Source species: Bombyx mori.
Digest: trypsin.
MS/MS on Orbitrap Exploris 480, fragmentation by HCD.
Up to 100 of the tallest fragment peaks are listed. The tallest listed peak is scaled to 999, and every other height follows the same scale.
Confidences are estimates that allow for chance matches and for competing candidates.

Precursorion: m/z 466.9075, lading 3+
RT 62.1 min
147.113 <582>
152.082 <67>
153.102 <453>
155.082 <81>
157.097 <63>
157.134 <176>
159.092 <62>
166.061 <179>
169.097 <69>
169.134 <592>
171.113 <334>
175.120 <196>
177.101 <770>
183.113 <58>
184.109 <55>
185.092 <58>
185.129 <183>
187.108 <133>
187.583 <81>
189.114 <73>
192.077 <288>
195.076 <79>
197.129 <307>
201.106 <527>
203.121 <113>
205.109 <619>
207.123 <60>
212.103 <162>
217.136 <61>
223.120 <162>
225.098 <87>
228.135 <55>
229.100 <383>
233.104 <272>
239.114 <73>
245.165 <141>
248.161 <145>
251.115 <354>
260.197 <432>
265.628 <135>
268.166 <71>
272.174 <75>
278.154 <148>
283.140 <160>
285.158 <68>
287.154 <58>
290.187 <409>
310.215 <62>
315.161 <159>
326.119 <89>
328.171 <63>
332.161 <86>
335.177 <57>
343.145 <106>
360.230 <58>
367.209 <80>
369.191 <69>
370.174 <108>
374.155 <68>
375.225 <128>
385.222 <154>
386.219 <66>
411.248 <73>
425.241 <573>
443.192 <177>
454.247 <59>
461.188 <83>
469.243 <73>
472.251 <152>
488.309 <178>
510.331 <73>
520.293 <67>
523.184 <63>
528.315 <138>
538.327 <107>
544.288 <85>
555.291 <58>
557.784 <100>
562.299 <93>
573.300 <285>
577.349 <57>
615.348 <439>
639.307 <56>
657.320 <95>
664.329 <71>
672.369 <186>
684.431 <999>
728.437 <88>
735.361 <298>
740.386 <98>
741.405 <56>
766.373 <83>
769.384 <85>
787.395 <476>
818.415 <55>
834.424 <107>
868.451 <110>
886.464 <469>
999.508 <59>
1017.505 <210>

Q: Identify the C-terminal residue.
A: K, that is, lysine.

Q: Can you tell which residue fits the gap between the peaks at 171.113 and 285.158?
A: Observed 114.045, residue mass 114.043, matched to asparagine (N).

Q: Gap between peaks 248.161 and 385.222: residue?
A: The interval measures 137.061 and matches histidine (H), residue mass 137.059.

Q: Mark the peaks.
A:
mz,ion
147.11,y1
153.10,b2-H2O
171.11,b2
184.11,y3-H2O 2+
248.16,y2
285.16,b3
287.15,y5 2+
328.17,y6-NH3 2+
343.15,int NPM
367.21,y3-H2O
385.22,y3
472.25,y4
555.29,y5-H2O
557.78,y10 2+
573.30,y5
672.37,y6
769.38,y7-H2O
787.40,y7
868.45,y8-H2O
886.46,y8
1017.51,y9

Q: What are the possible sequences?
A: GLNPMVDVTSHTK, probability 0.99

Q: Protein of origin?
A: SUMO-1 activating enzyme (733026, Q1HPK7), residues 99 to 111.

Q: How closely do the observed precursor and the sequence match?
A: The deviation from the calculated m/z of 466.9064 is +2.4 ppm.

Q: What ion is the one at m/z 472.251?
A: m/z 472.251 is assigned as y4, that is, the last 4 residues (SHTK), charge 1+.